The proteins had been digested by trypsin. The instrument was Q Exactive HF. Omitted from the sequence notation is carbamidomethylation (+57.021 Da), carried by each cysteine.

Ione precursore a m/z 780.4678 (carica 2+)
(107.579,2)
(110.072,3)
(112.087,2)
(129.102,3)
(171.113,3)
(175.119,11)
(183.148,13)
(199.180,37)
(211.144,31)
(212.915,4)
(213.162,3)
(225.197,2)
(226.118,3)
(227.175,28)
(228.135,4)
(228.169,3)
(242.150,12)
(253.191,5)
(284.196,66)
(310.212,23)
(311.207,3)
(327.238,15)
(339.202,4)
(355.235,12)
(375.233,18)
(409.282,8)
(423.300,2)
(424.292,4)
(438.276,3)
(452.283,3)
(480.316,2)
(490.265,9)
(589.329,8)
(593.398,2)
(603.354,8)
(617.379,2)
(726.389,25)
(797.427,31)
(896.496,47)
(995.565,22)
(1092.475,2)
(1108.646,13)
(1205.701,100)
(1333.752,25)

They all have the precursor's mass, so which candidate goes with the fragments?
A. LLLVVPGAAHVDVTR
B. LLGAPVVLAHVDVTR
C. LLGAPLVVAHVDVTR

C
b and y ions matched in the spectrum: 8 for A, 14 for B and 16 for C.

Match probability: 99%
What each peak is: 110.072 = H immonium; 112.087 = R-NH3 immonium; 171.113 = int. LG; 175.119 = y1; 183.148 = int. PL-CO; 199.180 = a2; 211.144 = int. PL; 213.162 = int. LV; 226.118 = int. GAP; 227.175 = b2; 242.150 = int. LGA; 284.196 = b3; 310.212 = int. PLV; 327.238 = a4; 339.202 = int. LGAP; 355.235 = b4; 375.233 = y3; 409.282 = int. PLVV; 424.292 = a5; 452.283 = b5; 480.316 = int. PLVVA; 490.265 = y4; 589.329 = y5; 603.354 = y11 2+; 617.379 = int. PLVVAH; 726.389 = y6; 797.427 = y7; 896.496 = y8; 995.565 = y9; 1108.646 = y10; 1205.701 = y11; 1333.752 = y13